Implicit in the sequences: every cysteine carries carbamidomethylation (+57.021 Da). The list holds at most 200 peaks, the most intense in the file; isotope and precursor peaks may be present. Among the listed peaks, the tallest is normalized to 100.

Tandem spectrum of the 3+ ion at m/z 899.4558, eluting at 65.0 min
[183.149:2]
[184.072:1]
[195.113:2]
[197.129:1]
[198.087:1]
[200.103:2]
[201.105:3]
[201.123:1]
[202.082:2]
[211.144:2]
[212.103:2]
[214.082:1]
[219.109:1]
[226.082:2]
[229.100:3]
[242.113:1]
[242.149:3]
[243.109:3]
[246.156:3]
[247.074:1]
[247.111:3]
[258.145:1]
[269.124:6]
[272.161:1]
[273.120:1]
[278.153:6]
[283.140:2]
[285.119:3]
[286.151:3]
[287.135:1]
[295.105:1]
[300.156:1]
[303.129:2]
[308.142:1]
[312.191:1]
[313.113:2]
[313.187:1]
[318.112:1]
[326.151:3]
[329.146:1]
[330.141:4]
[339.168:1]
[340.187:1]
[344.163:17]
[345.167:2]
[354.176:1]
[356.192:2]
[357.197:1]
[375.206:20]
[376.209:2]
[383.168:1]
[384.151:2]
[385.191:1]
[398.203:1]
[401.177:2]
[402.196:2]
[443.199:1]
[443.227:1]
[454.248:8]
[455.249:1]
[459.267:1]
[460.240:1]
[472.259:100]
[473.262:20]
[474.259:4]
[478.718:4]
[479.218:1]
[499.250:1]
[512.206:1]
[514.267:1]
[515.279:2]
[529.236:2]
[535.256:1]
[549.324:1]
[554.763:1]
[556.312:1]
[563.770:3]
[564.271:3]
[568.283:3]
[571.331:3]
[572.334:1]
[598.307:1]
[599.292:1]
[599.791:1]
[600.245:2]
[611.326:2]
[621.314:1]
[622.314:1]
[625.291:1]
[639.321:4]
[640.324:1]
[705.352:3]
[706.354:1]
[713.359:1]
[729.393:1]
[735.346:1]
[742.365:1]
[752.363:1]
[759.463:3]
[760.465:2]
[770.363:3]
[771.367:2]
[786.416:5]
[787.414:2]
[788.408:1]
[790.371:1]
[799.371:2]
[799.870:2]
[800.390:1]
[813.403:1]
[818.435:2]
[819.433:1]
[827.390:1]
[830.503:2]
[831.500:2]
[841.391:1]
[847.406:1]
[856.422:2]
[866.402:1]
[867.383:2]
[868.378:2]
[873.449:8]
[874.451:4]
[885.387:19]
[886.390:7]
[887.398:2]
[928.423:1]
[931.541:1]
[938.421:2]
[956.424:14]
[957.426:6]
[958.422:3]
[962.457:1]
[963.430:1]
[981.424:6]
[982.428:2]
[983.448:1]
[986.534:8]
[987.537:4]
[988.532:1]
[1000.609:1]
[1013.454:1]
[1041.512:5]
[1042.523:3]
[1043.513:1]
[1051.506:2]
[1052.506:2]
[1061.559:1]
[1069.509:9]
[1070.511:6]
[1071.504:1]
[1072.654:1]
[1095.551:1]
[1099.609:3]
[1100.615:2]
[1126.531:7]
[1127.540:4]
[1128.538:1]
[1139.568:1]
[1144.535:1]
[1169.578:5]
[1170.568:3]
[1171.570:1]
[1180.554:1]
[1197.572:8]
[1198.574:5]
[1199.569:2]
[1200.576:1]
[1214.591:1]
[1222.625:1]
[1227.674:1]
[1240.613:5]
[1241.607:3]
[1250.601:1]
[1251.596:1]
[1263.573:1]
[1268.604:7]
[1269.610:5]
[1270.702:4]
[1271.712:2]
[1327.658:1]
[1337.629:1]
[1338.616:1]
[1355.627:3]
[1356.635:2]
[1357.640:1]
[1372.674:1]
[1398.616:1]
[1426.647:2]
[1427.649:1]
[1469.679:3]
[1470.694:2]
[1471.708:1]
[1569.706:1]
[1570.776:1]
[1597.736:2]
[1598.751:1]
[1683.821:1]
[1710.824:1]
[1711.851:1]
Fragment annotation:
* 184.072 = int. SN-18
* 195.113 = int. PP
* 197.129 = int. VP
* 200.103 = int. GAA
* 201.105 = int. PM-28
* 201.123 = int. LS
* 202.082 = int. SN
* 219.109 = b4-17^2
* 229.100 = int. PM
* 242.149 = int. QL
* 243.109 = int. NQ
* 247.074 = int. MD
* 258.145 = int. LSG
* 269.124 = b2-17
* 273.120 = int. ASN
* 278.153 = y2
* 283.140 = int. PAN
* 286.151 = b2
* 287.135 = int. GAAS
* 300.156 = int. DAL
* 303.129 = int. SGSA
* 313.187 = int. ALGA
* 318.112 = int. AMD
* 326.151 = int. PPM
* 330.141 = int. SNQ
* 354.176 = int. PANA
* 356.192 = y7-18^2
* 357.197 = y3-18
* 375.206 = y3
* 376.209 = y3+i
* 401.177 = int. ASNQ
* 443.199 = b8^2
* 443.227 = int. SNQL
* 454.248 = y4-18
* 455.249 = y4-18+i
* 472.259 = y4
* 473.262 = y4+i
* 478.718 = b9^2
* 479.218 = b9^2+i
* 535.256 = b10^2
* 554.763 = b11-18^2
* 563.770 = b11^2
* 564.271 = b11^2+i
* 568.283 = b5
* 571.331 = y5
* 572.334 = y5+i
* 599.292 = b12^2
* 600.245 = int. PANAMD
* 611.326 = a6
* 621.314 = b6-18
* 622.314 = b6-18+i
* 639.321 = b6
* 640.324 = b6+i
* 729.393 = y7
* 735.346 = b15^2
* 742.365 = a7
* 770.363 = b7
* 771.367 = b7+i
* 786.416 = y8
* 787.414 = y8+i
* 790.371 = b16-18^2
* 799.371 = b16^2
* 799.870 = b16^2+i
* 847.406 = b17-17^2
* 856.422 = y9-17
* 867.383 = b8-18
* 873.449 = y9
* 874.451 = y9+i
* 885.387 = b8
* 886.390 = b8+i
* 887.398 = b8+2i
* 938.421 = b9-18
* 956.424 = b9
* 957.426 = b9+i
* 958.422 = b9+2i
* 986.534 = y10
* 987.537 = y10+i
* 988.532 = y10+2i
* 1041.512 = a10
* 1042.523 = a10+i
* 1051.506 = b10-18
* 1052.506 = b10-18+i
* 1069.509 = b10
* 1070.511 = b10+i
* 1099.609 = y11
* 1100.615 = y11+i
* 1126.531 = b11
* 1127.540 = b11+i
* 1128.538 = b11+2i
* 1169.578 = a12
* 1197.572 = b12
* 1198.574 = b12+i
* 1199.569 = b12+2i
* 1200.576 = b12+3i
* 1227.674 = y12
* 1240.613 = a13
* 1241.607 = a13+i
* 1250.601 = b13-18
* 1268.604 = b13
* 1269.610 = b13+i
* 1337.629 = b14-18
* 1338.616 = b14-17
* 1355.627 = b14
* 1356.635 = b14+i
* 1357.640 = b14+2i
* 1469.679 = b15
* 1470.694 = b15+i
* 1471.708 = b15+2i
* 1597.736 = b16
* 1598.751 = b16+i
* 1710.824 = b17
First choice: ERPANAMDALGAASNQLLSGSAVPPMK
Posterior probability: 99%
Calculated monoisotopic mass: 2695.3422 Da
Error: +1.3 ppm
Cleavages seen: 21 of 26
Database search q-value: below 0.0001
Source protein: Flagellar radial spoke protein-like (LMXM_08_29_0660, E9AM12)
Position in protein: 28-54
Residues whose order the peaks leave open: E1-R2, P3-N5, S21-A22, M26-K27

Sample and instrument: In terms of species, the sample is from Leishmania mexicana MHOM/GT/2001/U1103. Protease: trypsin. The mass spectrometer used was Q Exactive, with HCD as the fragmentation method.